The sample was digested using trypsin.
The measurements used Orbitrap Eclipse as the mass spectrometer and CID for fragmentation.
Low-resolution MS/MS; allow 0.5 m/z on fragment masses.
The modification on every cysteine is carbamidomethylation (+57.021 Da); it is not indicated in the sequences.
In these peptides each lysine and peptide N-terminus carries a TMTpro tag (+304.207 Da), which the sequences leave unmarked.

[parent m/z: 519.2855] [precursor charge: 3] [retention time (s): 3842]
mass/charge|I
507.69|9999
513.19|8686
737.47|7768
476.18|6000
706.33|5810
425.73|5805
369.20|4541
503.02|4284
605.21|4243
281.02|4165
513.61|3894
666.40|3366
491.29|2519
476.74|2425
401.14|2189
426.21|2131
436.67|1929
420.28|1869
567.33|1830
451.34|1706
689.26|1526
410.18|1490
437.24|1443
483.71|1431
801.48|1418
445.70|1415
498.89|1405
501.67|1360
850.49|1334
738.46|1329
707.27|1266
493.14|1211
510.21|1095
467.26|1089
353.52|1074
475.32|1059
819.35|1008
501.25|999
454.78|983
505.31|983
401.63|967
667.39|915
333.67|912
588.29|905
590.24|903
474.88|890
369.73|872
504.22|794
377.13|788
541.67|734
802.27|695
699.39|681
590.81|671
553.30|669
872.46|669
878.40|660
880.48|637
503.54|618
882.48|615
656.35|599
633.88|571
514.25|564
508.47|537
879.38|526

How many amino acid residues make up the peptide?
11 amino acid residues.

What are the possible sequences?
VYVALTNNSDR (99%)

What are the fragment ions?
377.13 → y3
410.18 → y7²⁺
425.73 → b5²⁺
445.70 → y8²⁺
467.26 → b6-H2O²⁺
476.18 → b6²⁺
491.29 → y4
513.19 → precursor-H2O³⁺
567.33 → b2
588.29 → y5-NH3
590.24 → b8²⁺
605.21 → y5
633.88 → b9²⁺
666.40 → b3
667.39 → b3+i
689.26 → y6-NH3
706.33 → y6
707.27 → y6+i
737.47 → b4
738.46 → b4+i
819.35 → y7
850.49 → b5
872.46 → y8-H2O